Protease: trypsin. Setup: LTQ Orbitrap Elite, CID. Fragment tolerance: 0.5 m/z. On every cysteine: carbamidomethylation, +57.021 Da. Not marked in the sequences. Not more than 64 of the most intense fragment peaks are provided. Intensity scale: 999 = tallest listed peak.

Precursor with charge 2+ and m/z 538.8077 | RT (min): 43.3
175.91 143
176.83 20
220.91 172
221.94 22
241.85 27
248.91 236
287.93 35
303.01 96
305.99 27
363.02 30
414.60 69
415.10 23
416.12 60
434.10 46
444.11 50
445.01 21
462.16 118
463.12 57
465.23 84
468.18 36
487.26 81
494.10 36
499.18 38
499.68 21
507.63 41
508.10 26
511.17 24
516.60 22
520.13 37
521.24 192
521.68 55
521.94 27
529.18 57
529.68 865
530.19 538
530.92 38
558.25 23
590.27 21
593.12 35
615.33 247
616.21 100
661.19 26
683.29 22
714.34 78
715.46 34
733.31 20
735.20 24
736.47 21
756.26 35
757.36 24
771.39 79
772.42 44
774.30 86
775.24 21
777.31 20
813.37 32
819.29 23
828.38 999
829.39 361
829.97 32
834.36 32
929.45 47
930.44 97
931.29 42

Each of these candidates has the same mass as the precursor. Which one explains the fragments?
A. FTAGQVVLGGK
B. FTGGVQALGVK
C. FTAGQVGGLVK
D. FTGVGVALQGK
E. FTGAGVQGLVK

Answer: B
The b and y ions that match come to 7 for A, 18 for B, 9 for C, 12 for D and 11 for E.

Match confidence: 99%
Fragment matches: 220.91 -> a2; 248.91 -> b2; 303.01 -> y3; 305.99 -> b3; 363.02 -> b4; 416.12 -> y4; 434.10 -> a5; 444.11 -> b5-H2O; 462.16 -> b5; 465.23 -> y10^2; 487.26 -> y5; 529.68 -> precursor-H2O^2; 590.27 -> b6; 615.33 -> y6; 616.21 -> y6 13C; 661.19 -> b7; 714.34 -> y7; 715.46 -> y7 13C; 756.26 -> b8-H2O; 771.39 -> y8; 772.42 -> y8 13C; 774.30 -> b8; 775.24 -> b8 13C; 813.37 -> b9-H2O; 828.38 -> y9; 829.39 -> y9 13C; 929.45 -> y10; 930.44 -> b10; 931.29 -> b10 13C